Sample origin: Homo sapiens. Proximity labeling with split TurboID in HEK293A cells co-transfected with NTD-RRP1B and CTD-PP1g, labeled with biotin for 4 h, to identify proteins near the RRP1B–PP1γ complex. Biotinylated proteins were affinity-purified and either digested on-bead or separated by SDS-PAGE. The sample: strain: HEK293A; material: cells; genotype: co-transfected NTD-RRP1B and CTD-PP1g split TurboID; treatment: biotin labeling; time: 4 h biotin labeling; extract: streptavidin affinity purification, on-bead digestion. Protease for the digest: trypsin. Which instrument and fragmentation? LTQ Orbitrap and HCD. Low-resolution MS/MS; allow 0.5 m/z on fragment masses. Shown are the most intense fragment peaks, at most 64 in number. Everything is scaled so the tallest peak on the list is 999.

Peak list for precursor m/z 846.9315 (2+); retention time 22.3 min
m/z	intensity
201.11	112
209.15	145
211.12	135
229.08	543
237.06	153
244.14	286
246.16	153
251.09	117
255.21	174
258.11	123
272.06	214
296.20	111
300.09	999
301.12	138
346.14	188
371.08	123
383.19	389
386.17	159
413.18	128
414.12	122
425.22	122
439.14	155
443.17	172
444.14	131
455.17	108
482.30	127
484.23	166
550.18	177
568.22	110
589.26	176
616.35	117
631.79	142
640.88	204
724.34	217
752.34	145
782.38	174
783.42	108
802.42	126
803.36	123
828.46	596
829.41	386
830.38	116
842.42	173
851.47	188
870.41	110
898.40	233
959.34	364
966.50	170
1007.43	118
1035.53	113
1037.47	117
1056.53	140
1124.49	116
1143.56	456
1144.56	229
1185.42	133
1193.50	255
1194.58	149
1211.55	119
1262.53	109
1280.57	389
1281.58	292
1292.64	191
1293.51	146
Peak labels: a2 (201.11), b2-H2O (211.12), b2 (229.08), y2 (246.16), a3 (272.06), b3 (300.09), y3 (383.19), b4 (413.18), y4 (482.30), b5 (550.18), y12++ (640.88), b7 (752.34), y15++ (782.38), y8 (842.42), b8 (851.47), b9 (966.50), b10 (1037.47), y10 (1056.53), b11 (1124.49), y11 (1143.56), y11 isotope (1144.56), b12-H2O (1193.50), b12-H2O isotope (1194.58), b12 (1211.55), y12-H2O (1262.53), y12 (1280.57), y12 isotope (1281.58), b13-H2O (1292.64), b13-H2O isotope (1293.51)
Ranked matches:
- (+27.99)-TVAIHSDVDASSVHVK - 0.65
- T(+27.99)VAIHSDVDASSVHVK - 0.25
The doubt is over which residue is modified.
Protein match: Propionyl-CoA carboxylase alpha chain, mitochondrial (PCCA, P05165)
Taxon: Homo sapiens